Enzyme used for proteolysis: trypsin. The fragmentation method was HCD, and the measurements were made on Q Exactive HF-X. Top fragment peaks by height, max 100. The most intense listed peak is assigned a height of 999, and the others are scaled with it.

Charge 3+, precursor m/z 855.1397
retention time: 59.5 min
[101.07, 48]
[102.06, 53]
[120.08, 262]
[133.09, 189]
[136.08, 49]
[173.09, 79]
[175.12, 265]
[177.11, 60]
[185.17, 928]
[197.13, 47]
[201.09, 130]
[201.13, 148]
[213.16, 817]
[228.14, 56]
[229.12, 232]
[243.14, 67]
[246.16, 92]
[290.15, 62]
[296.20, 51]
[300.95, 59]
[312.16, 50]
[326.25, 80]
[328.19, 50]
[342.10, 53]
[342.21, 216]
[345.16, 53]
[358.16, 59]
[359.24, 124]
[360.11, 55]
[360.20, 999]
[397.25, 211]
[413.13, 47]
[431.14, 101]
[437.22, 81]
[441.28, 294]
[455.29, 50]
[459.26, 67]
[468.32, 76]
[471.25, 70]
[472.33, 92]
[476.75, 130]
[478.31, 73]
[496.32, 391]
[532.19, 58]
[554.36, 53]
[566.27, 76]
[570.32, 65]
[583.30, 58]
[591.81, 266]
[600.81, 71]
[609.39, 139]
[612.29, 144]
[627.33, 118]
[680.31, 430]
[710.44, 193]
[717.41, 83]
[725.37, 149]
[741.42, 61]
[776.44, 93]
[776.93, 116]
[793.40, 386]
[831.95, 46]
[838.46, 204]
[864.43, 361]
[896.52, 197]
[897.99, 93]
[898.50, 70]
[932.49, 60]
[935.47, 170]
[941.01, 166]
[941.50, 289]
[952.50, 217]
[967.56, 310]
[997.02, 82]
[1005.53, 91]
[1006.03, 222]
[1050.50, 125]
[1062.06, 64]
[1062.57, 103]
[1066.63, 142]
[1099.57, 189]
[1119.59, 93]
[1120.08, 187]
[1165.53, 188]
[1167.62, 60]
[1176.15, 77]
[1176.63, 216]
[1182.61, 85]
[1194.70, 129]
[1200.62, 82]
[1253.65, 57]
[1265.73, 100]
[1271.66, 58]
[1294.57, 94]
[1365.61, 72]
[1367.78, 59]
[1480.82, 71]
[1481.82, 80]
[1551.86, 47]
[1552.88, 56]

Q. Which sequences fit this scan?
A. {"VILDLESNQANTAQVAWTHLLAR": "almost certain, 99%"}

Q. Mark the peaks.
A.
175.12  y1 +R
246.16  y2 +A
359.24  y3 +L
472.33  y4 +L
609.39  y5 +H
710.44  y6 +T
896.52  y7 +W
967.56  y8 +A
1066.63  y9 +V
1194.70  y10 +Q
1265.73  y11 +A
1480.82  y13 +NT
1551.86  y14 +A
776.44  y14^2
941.01  y17^2 +SNQ
1005.53  y18^2 +E
1062.06  y19^2 +L
1119.59  y20^2 +D
213.16  b2 +VI
326.25  b3 +L
441.28  b4 +D
554.36  b5 +L
831.95  y15-17^2
932.49  y17-17^2
997.02  y18-17^2
1167.62  y21-17^2
185.17  a2
342.21  internal ILD
358.16  internal DLE
455.29  internal ILDL
471.25  internal LDLE
101.07  immonium Q
102.06  immonium E
941.50  y17^2+i
1481.82  y13+i

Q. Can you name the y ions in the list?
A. y1, y2, y3, y4, y5, y6, y7, y8, y9, y10, y11, y13, y14, y17, y18, y19 and y20.